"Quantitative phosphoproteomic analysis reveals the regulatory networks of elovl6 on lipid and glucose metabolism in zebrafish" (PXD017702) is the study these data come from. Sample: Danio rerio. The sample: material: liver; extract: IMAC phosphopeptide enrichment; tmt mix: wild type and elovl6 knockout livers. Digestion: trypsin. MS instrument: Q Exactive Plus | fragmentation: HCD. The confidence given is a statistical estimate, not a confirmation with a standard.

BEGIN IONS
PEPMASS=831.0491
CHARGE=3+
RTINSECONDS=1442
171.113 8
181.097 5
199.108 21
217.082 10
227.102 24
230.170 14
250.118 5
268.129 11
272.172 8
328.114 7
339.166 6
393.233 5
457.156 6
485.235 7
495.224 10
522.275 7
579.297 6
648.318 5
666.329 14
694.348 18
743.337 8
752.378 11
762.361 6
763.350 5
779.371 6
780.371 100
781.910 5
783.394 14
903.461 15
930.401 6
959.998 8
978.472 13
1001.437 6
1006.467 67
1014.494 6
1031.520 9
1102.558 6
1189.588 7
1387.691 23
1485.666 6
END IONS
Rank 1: [TMT6plex]-YEGSNPEPTSAQAK[TMT6plex]EET[Phospho]D
Reliability: confident
Formula: C96[13C]8H162N23[15N]2O43P
Calculated monoisotopic mass: 2490.1205 Da
Intensity explained: 84%
Bond coverage: 9 of 17
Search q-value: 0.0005
Protein: Vacuolar protein sorting-associated protein 26B (vps26b, Q7ZV03)
Residues: 314-331
Neutral mass: 2490.125 Da
Explained peaks: {"y5+": 930.401, "y6+": 1001.437, "y11+": 1485.666, "y11++": 743.337, "b1+": 393.233, "b2+": 522.275, "b3+": 579.297, "b4+": 666.329, "b5+": 780.371, "b7+": 1006.467, "b14++": 959.998, "y2-H3PO4+": 217.082, "y6-H3PO4+": 903.461, "y7-H3PO4+": 1031.520, "y8-H3PO4+": 1102.558, "y9-H3PO4+": 1189.588, "y11-H3PO4+": 1387.691, "y11-H3PO4++": 694.348, "b4-H2O+": 648.318, "b5-H2O+": 762.361, "b5-NH3+": 763.350, "a5+": 752.378, "a7+": 978.472, "int(PT-CO)": 171.113, "int(PT-H2O)": 181.097, "int(PT)": 199.108, "int(PE)": 227.102, "int(PTSAQ)": 485.235, "tag ion": 230.170}